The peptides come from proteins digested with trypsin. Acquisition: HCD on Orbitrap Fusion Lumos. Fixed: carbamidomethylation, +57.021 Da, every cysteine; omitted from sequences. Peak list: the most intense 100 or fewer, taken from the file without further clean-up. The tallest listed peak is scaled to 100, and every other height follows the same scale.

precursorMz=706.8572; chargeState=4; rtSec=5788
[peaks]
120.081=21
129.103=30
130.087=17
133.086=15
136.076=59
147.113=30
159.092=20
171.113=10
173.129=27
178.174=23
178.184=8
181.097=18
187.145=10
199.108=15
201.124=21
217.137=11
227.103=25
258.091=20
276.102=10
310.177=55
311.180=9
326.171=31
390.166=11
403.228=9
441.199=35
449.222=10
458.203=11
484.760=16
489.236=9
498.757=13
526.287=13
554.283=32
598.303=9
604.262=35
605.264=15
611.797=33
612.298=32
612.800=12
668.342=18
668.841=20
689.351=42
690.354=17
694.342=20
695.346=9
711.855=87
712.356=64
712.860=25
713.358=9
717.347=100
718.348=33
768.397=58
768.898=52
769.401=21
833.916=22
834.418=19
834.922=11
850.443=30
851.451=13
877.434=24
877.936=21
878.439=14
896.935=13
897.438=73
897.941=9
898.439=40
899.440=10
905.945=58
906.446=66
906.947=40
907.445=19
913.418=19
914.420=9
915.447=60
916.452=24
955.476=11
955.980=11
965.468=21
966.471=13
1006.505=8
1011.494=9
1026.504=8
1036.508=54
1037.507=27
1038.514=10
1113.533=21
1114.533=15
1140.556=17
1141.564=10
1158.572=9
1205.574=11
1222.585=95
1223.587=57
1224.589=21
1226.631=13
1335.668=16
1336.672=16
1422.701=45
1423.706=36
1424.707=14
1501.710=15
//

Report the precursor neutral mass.
2823.400 Da, i.e. (m/z − 1.00728) × 4.

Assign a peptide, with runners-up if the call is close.
YPEVDLPTVGSMLSIWADRPSAEYK
Assignment confidence: 0.90
Runners-up: PYEVDLPTVGSMLSIWADRPSAEYK (0.10)
Two adjacent residues could be the other way round.

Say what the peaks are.
147.113 → y1
310.177 → y2
694.342 → y6
850.443 → y7
965.468 → y8
1036.508 → y9
1222.585 → y10
611.797 → y10²⁺
1335.668 → y11
668.342 → y11²⁺
1422.701 → y12
711.855 → y12²⁺
768.397 → y13²⁺
833.916 → y14²⁺
877.434 → y15²⁺
905.945 → y16²⁺
955.476 → y17²⁺
390.166 → b3
489.236 → b4
604.262 → b5
717.347 → b6
915.447 → b8
1158.572 → b11
129.103 → y1-H2O
130.087 → y1-NH3
896.935 → y16-H2O²⁺
897.438 → b8-H2O
1140.556 → b11-H2O
689.351 → a6
171.113 → PT-CO internal
173.129 → TV-CO internal
181.097 → PT-H2O internal
199.108 → PT internal
201.124 → TV internal
227.103 → PE internal
258.091 → GSM-H2O internal
276.102 → GSM internal
326.171 → PEV internal
441.199 → PEVD internal
554.283 → PEVDL internal
136.076 → imm Y
159.092 → imm W
311.180 → y2 13C
605.264 → b5 13C
612.298 → y10²⁺ 13C
612.800 → y10²⁺ 13C2
668.841 → y11²⁺ 13C
690.354 → a6 13C
695.346 → y6 13C
712.356 → y12²⁺ 13C
712.860 → y12²⁺ 13C2
713.358 → y12²⁺ 13C3
718.348 → b6 13C
768.898 → y13²⁺ 13C
769.401 → y13²⁺ 13C2
834.418 → y14²⁺ 13C
834.922 → y14²⁺ 13C2
851.451 → y7 13C
877.936 → y15²⁺ 13C
878.439 → y15²⁺ 13C2
898.439 → b8-H2O 13C
899.440 → b8-H2O 13C2
906.446 → y16²⁺ 13C
906.947 → y16²⁺ 13C2
907.445 → y16²⁺ 13C3
916.452 → b8 13C
955.980 → y17²⁺ 13C
966.471 → y8 13C
1037.507 → y9 13C
1038.514 → y9 13C2
1141.564 → b11-H2O 13C
1223.587 → y10 13C
1224.589 → y10 13C2
1336.672 → y11 13C
1423.706 → y12 13C
1424.707 → y12 13C2

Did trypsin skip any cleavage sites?
It has none.

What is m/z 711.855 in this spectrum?
The peak at m/z 711.855 is the ion y12²⁺, which here means the last 12 residues (SIWADRPSAEYK), charge 2+.